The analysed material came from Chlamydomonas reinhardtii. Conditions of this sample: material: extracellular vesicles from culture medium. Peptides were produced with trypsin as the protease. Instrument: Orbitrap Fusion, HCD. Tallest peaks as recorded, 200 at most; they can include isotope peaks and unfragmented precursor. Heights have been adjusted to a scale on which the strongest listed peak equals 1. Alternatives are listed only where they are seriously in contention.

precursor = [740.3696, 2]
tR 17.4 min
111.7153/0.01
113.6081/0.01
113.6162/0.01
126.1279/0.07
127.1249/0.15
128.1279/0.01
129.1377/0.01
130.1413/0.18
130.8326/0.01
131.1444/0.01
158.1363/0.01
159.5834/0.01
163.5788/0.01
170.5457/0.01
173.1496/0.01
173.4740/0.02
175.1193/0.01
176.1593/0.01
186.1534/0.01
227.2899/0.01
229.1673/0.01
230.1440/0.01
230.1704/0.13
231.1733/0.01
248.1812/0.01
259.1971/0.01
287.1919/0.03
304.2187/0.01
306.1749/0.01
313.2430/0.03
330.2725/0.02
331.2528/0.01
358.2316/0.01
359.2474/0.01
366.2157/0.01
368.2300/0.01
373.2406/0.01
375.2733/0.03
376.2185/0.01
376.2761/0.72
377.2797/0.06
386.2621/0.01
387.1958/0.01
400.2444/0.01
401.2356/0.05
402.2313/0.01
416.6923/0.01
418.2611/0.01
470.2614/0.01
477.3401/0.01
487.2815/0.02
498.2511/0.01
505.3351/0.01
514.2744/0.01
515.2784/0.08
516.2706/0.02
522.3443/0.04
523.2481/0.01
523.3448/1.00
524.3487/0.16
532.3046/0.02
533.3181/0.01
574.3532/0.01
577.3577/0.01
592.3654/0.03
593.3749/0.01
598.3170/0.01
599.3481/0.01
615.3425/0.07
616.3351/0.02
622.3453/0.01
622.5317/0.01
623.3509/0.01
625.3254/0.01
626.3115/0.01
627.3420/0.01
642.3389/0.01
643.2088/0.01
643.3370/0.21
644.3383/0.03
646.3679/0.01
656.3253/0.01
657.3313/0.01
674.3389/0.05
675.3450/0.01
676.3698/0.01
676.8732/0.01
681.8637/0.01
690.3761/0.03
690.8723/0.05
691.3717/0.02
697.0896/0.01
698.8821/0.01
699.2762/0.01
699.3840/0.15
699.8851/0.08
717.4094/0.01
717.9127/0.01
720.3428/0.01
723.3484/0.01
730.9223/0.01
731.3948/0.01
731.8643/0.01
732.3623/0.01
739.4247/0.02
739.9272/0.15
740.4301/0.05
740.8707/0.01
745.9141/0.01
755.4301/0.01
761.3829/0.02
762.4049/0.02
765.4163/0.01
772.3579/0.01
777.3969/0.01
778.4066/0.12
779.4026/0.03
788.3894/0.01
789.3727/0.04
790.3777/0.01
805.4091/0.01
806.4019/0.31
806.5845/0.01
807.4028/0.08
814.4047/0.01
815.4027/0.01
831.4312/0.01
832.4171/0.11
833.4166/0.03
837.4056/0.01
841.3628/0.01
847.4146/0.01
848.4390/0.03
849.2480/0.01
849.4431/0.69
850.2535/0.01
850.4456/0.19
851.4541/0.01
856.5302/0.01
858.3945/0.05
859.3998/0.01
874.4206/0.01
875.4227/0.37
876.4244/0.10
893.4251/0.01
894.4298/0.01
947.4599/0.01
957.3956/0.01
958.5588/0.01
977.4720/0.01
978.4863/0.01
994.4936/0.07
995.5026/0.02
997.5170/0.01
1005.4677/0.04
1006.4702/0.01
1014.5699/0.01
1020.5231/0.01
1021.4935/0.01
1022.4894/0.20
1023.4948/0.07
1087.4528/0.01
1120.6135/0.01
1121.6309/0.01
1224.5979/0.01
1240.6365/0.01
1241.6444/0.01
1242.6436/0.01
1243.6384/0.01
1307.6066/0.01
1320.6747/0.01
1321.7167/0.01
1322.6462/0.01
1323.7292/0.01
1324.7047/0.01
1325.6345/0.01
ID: [TMT6plex]-GNNQYC[Trioxidation]FK[TMT6plex], high
Formula: C58[13C]8H100N14[15N]2O20S
Mass error: +1.1 ppm
Backbone bonds with an ion: 7 of 7
Fragment ions:
- reporter ion, 126.1279
- reporter ion, 127.1249
- reporter ion, 128.1279
- reporter ion, 129.1377
- reporter ion, 130.1413
- reporter ion, 131.1444
- intact tag, 230.1704
- intact tag isotope, 231.1733
- a(1), 259.1971
- b(1), 287.1919
- y(1)-17, 359.2474
- a(2), 373.2406
- y(1), 376.2761
- y(1) isotope, 377.2797
- b(2), 401.2356
- a(3), 487.2815
- b(3)-17, 498.2511
- y(2)-18, 505.3351
- b(3), 515.2784
- y(2), 523.3448
- y(2) isotope, 524.3487
- a(4), 615.3425
- b(4)-18, 625.3254
- b(4)-17, 626.3115
- b(4), 643.3370
- b(4) isotope, 644.3383
- y(3)-18, 656.3253
- y(3)-18 isotope, 657.3313
- y(3), 674.3389
- y(3) isotope, 675.3450
- a(5), 778.4066
- b(5)-18, 788.3894
- b(5)-17, 789.3727
- b(5)-17 isotope, 790.3777
- b(5), 806.4019
- b(5) isotope, 807.4028
- y(4), 837.4056
- b(6), 957.3956